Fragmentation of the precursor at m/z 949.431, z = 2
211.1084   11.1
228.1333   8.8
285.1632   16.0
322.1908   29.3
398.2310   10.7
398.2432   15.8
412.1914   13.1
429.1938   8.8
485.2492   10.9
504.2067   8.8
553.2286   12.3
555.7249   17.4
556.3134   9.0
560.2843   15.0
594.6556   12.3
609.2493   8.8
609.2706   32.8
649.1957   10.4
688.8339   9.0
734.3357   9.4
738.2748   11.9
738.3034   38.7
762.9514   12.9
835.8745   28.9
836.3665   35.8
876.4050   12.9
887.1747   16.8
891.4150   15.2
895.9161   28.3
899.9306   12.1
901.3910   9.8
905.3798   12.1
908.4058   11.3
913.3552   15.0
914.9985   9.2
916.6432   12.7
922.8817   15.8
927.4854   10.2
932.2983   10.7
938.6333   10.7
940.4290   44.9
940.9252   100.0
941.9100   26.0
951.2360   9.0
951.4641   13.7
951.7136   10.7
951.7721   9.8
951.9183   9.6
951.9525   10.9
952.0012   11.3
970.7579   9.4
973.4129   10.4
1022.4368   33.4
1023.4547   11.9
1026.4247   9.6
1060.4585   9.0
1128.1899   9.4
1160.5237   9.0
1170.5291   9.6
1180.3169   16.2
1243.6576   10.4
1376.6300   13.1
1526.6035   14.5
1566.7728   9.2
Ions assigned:
- 322.1908: y2 +FR
- 609.2706: y5 +GDD
- 738.3034: y6 +E
- 908.4058: y8 +GL
- 1022.4368: y9 +N
- 835.8745: y15 2+
- 228.1333: b2 +VQ
- 398.2432: b4 +GL
- 876.4050: b8
- 211.1084: b2-NH3
- 973.4129: b9-NH3
- 940.4290: precursor-H2O 2+
- 940.9252: precursor-NH3 2+
Peptide call: VQGLC(cam)GNFNGLEGDDFR, high, 90%
Modified residues: carbamidomethylation on C5 | Elemental formula: C80H120N24O28S | Calculated mass: 1896.8425 Da | Precursor neutral mass: 1896.847 Da

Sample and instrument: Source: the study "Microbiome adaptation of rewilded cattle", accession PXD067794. This one is from Bos taurus. Experimental condition: material: feces; setting: rewilded free-ranging herd, forest and coastal foraging; extract: microbial cell protein, in-gel tryptic digest. The sample was digested using trypsin. The instrument in this experiment was timsTOF Pro.